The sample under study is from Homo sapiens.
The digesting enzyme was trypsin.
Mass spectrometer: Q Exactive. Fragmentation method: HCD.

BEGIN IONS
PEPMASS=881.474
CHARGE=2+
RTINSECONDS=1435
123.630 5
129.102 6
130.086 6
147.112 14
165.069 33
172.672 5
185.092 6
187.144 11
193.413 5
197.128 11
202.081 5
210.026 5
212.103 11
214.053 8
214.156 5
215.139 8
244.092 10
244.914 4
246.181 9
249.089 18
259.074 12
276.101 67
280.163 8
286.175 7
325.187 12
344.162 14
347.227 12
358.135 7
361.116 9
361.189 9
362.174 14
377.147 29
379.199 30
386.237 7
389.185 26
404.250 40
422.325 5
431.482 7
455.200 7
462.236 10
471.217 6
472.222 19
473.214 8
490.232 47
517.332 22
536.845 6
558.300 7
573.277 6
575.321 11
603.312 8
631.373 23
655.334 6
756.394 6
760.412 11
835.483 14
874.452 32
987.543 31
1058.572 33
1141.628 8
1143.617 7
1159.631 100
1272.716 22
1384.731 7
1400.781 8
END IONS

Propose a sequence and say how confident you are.
LTM[Oxidation]QITALNENLGTVK
Match confidence: confident, 99%

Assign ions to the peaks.
129.10 (y1-H2O) | 130.09 (y1-NH3) | 147.11 (y1) | 187.14 (a2) | 197.13 (b2-H2O) | 215.14 (b2) | 244.09 (internal-NE) | 246.18 (y2) | 249.09 (internal-TM[Oxidation]) | 276.10 (internal-M[Oxidation]Q) | 286.18 (internal-ITA) | 344.16 (b3-H2O) | 347.23 (y3) | 358.14 (internal-NEN) | 362.17 (b3) | 377.15 (internal-TM[Oxidation]Q) | 386.24 (y4-H2O) | 389.19 (internal-M[Oxidation]QI) | 404.25 (y4) | 462.24 (a4) | 471.22 (internal-LNEN) | 472.22 (b4-H2O) | 490.23 (b4) | 517.33 (y5) | 575.32 (a5) | 603.31 (b5) | 631.37 (y6) | 760.41 (y7) | 874.45 (y8) | 987.54 (y9) | 1058.57 (y10) | 1141.63 (y11-H2O) | 1159.63 (y11) | 1272.72 (y12) | 1400.78 (y13)